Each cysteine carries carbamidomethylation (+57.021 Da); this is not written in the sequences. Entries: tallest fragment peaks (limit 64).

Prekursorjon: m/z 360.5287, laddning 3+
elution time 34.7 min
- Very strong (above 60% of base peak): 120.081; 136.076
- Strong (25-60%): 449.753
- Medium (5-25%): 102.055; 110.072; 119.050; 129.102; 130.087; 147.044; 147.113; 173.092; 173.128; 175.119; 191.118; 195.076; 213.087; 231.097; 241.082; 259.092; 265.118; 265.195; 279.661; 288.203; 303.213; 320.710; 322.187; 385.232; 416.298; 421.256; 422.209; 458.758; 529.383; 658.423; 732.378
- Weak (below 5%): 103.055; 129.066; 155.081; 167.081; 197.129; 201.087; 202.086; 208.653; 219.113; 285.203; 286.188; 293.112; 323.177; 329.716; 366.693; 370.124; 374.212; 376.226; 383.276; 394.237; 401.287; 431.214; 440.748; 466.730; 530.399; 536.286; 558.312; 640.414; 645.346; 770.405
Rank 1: YEEELLRK
Match confidence: confident, 99%
PTMs: none; Calculated mass: 1078.5659 Da; Explained intensity: 54%; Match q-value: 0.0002; Protein: Intraflagellar transport protein 57 homolog (Ift57, Q8BXG3); Protein positions: 56-63; Organism: Mus musculus; Residues the ladder does not order: none
Peaks accounted for:
147.113: y1
303.213: y2
416.298: y3
208.653: y3++
529.383: y4
265.195: y4++
658.423: y5
329.716: y5++
394.237: y6++
458.758: y7++
293.112: b2
129.102: y1-H2O
130.087: y1-NH3
285.203: y2-H2O
286.188: y2-NH3
640.414: y5-H2O
320.710: y5-H2O++
385.232: y6-H2O++
449.753: y7-H2O++
265.118: a2
231.097: EE-CO internal
241.082: EE-H2O internal
259.092: EE internal
383.276: LLR internal
102.055: imm E
136.076: imm Y

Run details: Source organism: Mus musculus. The peptides come from proteins digested with trypsin. Spectra were acquired by HCD fragmentation; the instrument was Q Exactive.